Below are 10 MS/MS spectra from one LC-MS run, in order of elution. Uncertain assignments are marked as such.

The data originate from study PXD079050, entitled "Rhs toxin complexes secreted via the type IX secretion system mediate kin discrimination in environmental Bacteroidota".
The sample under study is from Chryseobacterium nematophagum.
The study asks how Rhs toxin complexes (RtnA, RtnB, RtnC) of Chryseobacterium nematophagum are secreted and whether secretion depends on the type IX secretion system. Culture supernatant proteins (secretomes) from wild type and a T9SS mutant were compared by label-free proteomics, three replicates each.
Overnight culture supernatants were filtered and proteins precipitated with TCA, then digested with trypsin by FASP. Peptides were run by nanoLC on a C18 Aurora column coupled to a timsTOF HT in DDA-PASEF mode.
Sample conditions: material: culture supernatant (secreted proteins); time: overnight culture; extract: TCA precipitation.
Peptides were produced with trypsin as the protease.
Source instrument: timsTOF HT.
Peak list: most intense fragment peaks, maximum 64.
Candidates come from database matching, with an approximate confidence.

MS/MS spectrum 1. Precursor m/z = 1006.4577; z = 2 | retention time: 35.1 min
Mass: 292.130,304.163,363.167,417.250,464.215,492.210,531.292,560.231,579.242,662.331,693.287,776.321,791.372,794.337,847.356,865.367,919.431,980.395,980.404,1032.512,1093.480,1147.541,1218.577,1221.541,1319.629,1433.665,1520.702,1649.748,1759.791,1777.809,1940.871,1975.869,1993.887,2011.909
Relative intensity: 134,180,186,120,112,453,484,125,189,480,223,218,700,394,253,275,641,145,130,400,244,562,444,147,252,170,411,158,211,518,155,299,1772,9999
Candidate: AYGAESNTADLQEMNIER, secure
Stretches of unproven order: E17-R18
Annotated peaks:
- b3, 292.130
- y2, 304.163
- b4, 363.167
- y3, 417.250
- a5, 464.215
- b5, 492.210
- y4, 531.292
- b6, 579.242
- y5, 662.331
- b7, 693.287
- b8-H2O, 776.321
- y6, 791.372
- b8, 794.337
- b9-H2O, 847.356
- b9, 865.367
- y7, 919.431
- b10, 980.395
- y8, 1032.512
- b11, 1093.480
- y9, 1147.541
- y10, 1218.577
- b12, 1221.541
- y11, 1319.629
- y12, 1433.665
- y13, 1520.702
- y14, 1649.748
- y16-H2O, 1759.791
- y16, 1777.809
- y17, 1940.871
- precursor, 2011.909

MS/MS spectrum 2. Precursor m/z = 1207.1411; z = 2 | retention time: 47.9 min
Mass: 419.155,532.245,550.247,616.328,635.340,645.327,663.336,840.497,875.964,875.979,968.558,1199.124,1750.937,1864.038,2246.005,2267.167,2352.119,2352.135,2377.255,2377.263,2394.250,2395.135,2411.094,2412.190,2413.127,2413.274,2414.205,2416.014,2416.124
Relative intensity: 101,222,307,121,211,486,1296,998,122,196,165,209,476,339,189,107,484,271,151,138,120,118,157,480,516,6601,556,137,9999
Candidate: EGSYLLPLQNTTQQPQLQNLK, probable
Stretches of unproven order: E1-L5, P7-Q13, P15-L20
Annotated peaks:
- b4-H2O, 419.155
- b5-H2O, 532.245
- b5, 550.247
- a6, 635.340
- b6-H2O, 645.327
- b6, 663.336
- y7, 840.497
- y15++, 875.979
- y8, 968.558
- y15, 1750.937
- y16, 1864.038
- b20, 2267.167
- precursor, 2413.274

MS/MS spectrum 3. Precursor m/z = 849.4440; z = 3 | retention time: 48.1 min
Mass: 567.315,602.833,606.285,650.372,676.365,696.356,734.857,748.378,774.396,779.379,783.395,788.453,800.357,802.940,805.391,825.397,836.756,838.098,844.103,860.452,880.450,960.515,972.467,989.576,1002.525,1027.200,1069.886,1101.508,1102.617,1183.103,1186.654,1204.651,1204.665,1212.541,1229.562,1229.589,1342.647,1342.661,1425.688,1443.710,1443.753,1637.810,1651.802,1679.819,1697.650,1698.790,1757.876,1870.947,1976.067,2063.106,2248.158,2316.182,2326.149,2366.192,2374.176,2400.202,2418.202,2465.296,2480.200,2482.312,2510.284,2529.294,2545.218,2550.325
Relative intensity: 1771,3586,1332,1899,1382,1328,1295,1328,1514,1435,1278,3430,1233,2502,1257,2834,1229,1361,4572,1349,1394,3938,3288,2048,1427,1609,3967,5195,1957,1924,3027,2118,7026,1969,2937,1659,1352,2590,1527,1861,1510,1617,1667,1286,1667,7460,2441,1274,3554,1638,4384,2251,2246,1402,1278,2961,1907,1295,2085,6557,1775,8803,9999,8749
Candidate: KTSM[+15.9949]VLLSLNTLQEFEEYKEK, secure
Stretches of unproven order: T2-L6, S8-L9, Y18-E20
Annotated peaks:
- y4, 567.315
- b11++, 602.833
- y9-H2O++, 606.285
- b12-H2O++, 650.372
- b6, 676.365
- y5, 696.356
- y12++, 779.379
- y6, 825.397
- y7, 972.467
- b9, 989.576
- y8, 1101.508
- b11-H2O, 1186.654
- b11, 1204.665
- y9-NH3, 1212.541
- y9, 1229.562
- y10, 1342.647
- y11-H2O, 1425.688
- y11, 1443.710
- y14, 1757.876
- y15, 1870.947
- b20, 2400.202
- y20, 2418.202

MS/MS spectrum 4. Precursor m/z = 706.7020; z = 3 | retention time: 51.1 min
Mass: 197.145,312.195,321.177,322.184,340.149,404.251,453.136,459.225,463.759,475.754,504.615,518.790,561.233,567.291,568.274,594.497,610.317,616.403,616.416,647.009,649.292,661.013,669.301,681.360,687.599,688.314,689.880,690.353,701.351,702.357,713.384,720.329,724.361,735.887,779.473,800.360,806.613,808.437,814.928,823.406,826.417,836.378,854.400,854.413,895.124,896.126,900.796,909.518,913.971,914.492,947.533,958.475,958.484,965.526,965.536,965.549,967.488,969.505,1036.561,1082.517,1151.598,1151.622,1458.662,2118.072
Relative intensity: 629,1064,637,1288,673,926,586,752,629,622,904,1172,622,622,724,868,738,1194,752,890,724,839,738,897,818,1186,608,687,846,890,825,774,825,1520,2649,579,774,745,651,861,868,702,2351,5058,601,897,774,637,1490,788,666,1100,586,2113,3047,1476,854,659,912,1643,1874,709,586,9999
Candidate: KNTFTDFIDAGEYLVKEK, probable
Stretches of unproven order: K1-F7, G11-E12, L14-V15, K16-K18
Annotated peaks:
- y3, 404.251
- y9++, 518.790
- y10-H2O++, 567.291
- b10-H2O++, 568.274
- y5, 616.403
- y6, 779.473
- b7-H2O, 836.378
- b7, 854.400
- y8-H2O, 947.533
- y8, 965.526
- b8, 967.488
- y9, 1036.561
- b9, 1082.517
- y10, 1151.598
- precursor, 2118.072

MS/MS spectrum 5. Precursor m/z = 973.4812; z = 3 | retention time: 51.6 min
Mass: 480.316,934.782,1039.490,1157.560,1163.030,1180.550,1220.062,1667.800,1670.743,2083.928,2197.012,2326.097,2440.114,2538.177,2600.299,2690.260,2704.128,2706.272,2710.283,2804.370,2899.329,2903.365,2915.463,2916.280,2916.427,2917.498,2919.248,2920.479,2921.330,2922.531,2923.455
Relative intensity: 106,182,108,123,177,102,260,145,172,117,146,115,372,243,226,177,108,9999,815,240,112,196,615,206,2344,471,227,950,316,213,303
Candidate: IVPAVNQIEFHPGYWQPELTEYC[+57.0215]K, probable
Stretches of unproven order: I1-V2, P3-A4, E9-H11, P12-Q16, P17-K24
Annotated peaks:
- b5, 480.316
- y8, 1039.490
- y18++, 1163.030
- y19++, 1220.062
- y13, 1670.743
- y16, 2083.928
- y17, 2197.012
- y20, 2538.177
- y22, 2706.272

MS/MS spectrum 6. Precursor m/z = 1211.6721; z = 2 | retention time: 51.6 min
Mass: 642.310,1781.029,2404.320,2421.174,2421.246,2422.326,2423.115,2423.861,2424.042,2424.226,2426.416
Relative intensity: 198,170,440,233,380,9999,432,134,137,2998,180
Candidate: ELGNEVPENPVIFIKPDTAVLK, uncertain
Annotated peaks:
- b6, 642.310
- y16, 1781.029
- precursor, 2422.326

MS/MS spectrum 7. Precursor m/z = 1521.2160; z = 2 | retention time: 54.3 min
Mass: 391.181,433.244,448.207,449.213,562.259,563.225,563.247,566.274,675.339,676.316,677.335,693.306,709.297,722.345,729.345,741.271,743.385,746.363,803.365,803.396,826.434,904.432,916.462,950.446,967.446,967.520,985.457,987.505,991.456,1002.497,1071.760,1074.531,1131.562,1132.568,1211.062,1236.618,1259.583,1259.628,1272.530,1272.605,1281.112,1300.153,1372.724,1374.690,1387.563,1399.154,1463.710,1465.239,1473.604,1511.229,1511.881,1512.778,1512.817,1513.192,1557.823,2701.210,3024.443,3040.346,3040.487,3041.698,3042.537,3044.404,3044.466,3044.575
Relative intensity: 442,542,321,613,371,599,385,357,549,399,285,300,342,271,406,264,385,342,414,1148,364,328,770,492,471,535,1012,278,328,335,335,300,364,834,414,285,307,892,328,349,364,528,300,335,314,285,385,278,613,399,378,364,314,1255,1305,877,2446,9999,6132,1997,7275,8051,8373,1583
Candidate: DLLSTYEYDGDNSPVIQGSALGALNGDEK, probable
Stretches of unproven order: L2-Y8, D9-D11, N12-S13, P14-V15, L24-N25, D27-K29
Annotated peaks:
- y3, 391.181
- y4, 448.207
- y6, 675.339
- y7-NH3, 729.345
- y7, 746.363
- y8, 803.396
- y9, 916.462
- b8-H2O, 967.446
- b8, 985.457
- y10, 987.505
- y11, 1074.531
- y12, 1131.562
- y13, 1259.628
- b11, 1272.530
- y14, 1372.724
- y28++, 1463.710
- b13, 1473.604

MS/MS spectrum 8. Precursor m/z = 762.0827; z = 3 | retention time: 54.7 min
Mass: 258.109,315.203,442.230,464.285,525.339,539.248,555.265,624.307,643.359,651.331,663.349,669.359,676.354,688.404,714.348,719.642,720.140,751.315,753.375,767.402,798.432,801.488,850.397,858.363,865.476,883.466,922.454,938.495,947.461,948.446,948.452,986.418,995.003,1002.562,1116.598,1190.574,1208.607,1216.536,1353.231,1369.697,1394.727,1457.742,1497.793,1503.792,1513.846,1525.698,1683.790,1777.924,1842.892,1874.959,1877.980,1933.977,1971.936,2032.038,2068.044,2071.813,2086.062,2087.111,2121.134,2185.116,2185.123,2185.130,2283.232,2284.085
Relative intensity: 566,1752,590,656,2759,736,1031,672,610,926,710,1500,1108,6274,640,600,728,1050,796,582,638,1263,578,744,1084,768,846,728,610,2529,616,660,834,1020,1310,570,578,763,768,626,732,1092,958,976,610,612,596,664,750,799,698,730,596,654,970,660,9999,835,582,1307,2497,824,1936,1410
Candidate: GAEIANLTIGDLNSNIYPIPAK, probable
Stretches of unproven order: G1-E3, I4-A5, N6-L7, T8-L12, P18-I19, P20-K22
Annotated peaks:
- b3, 258.109
- y3, 315.203
- b5, 442.230
- y5, 525.339
- b6-NH3, 539.248
- b7, 669.359
- y6, 688.404
- b8-NH3, 753.375
- y7, 801.488
- b9-H2O, 865.476
- y9, 1002.562
- y10, 1116.598
- b14, 1369.697
- y14-NH3, 1497.793

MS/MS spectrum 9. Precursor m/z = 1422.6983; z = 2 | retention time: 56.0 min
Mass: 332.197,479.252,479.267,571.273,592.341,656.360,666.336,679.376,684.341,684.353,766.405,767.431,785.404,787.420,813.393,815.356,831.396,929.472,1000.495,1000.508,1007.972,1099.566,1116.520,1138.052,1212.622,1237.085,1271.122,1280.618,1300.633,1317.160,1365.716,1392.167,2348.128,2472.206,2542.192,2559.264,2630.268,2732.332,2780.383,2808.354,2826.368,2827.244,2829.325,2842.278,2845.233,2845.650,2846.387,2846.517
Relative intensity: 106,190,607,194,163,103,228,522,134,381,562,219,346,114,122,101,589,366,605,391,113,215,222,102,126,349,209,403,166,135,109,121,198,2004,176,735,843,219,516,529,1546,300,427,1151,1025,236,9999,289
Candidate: DVASPTIM[+15.9949]GLDSNNLSNVAYSSIFANK, secure
Stretches of unproven order: D1-V2, P5-T6, G9-D11, S12-L15, S16-N17, A25-K27
Annotated peaks:
- y3, 332.197
- y4, 479.267
- b6, 571.273
- y5, 592.341
- a7, 656.360
- b7-H2O, 666.336
- y6, 679.376
- b7, 684.353
- y7, 766.405
- b8-H2O, 813.393
- b8, 831.396
- y8, 929.472
- y9, 1000.508
- y10, 1099.566
- b11, 1116.520
- y24-H2O++, 1271.122
- y12, 1300.633
- b23-H2O, 2348.128
- y23, 2472.206
- y24-NH3, 2542.192
- y24, 2559.264
- y25, 2630.268

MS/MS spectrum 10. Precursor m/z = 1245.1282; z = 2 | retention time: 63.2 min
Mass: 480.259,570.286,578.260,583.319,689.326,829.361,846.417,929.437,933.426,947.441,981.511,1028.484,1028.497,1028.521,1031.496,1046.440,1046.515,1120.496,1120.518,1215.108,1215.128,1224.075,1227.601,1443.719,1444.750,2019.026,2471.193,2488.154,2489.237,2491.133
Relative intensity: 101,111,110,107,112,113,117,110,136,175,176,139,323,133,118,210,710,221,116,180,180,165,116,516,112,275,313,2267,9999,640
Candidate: IGGVENFETVPILGSAEQYFYR, uncertain
Annotated peaks:
- b6, 570.286
- b8-NH3, 829.361
- b9-H2O, 929.437
- b9, 947.441
- b10-H2O, 1028.497
- b10, 1046.515
- y9, 1120.496
- y12, 1443.719
- precursor, 2489.237